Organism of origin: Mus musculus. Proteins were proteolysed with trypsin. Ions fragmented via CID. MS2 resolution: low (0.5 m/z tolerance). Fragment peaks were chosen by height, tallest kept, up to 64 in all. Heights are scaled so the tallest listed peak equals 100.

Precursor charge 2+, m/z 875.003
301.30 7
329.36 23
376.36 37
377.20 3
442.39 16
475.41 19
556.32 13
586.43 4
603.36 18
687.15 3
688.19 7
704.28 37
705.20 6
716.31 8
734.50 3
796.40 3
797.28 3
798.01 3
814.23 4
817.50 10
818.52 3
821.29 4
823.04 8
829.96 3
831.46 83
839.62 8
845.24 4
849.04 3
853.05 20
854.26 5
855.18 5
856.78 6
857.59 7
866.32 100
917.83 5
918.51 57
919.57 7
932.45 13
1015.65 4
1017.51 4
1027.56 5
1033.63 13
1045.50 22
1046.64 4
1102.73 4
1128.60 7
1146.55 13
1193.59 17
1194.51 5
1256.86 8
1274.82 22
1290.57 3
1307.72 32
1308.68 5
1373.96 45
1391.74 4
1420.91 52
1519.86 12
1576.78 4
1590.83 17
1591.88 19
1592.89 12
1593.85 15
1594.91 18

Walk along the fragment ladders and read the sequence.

Precursor: m/z 875.003; charge: 2+; neutral mass: 1747.991 Da.

y series (read from the C-terminus; start 19.018, water plus a proton):
y1 376.36: +357.34 = K(+229.16)
y2 475.41: +99.05 = V
y3 603.36: +127.95 = Q
y4 704.28: +100.92 = T
y5 817.50: +113.22 = L/I
y6 918.51: +101.01 = T
y7 1033.63: +115.12 = D
y8 1193.59: +159.96 = C(+57.02)
y9 1307.72: +114.13 = N
y10 1420.91: +113.19 = L/I
Intact peptide (MH+) less the final y ion: 328.09 = V with the terminal +229.16

The b-ion series, read from the N-terminus, with a start of 1.007 (one proton):
b1 329.36: +328.35 = V with the terminal +229.16
b2 442.39: +113.03 = L/I
b3 556.32: +113.93 = N
b4 716.31: +159.99 = C(+57.02)
b5 831.46: +115.15 = D
b6 932.45: +100.99 = T
b7 1045.50: +113.05 = L/I
b8 1146.55: +101.05 = T
b9 1274.82: +128.27 = Q
b10 1373.96: +99.14 = V
Difference between MH+ less water and the last b ion: 357.03 = K(+229.16)

The peptide comes out as (+229.16)-VLNC(+57.02)DTITQVK(+229.16), calculated mass 1747.991 Da. The mass differences alone cannot distinguish L from I.

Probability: 99%
Assigned peaks:
301.30: a1
329.36: b1
376.36: y1
377.20: y1 isotope
442.39: b2
475.41: y2
556.32: b3
586.43: y3-NH3
603.36: y3
704.28: y4
705.20: y4 isotope
716.31: b4
817.50: y5
818.52: y5 isotope
831.46: b5
866.32: prec-H2O++
918.51: y6
919.57: y6 isotope
932.45: b6
1015.65: y7-H2O
1017.51: a7
1027.56: b7-H2O
1033.63: y7
1045.50: b7
1046.64: b7 isotope
1128.60: b8-H2O
1146.55: b8
1193.59: y8
1194.51: y8 isotope
1256.86: b9-H2O
1274.82: b9
1290.57: y9-NH3
1307.72: y9
1308.68: y9 isotope
1373.96: b10
1420.91: y10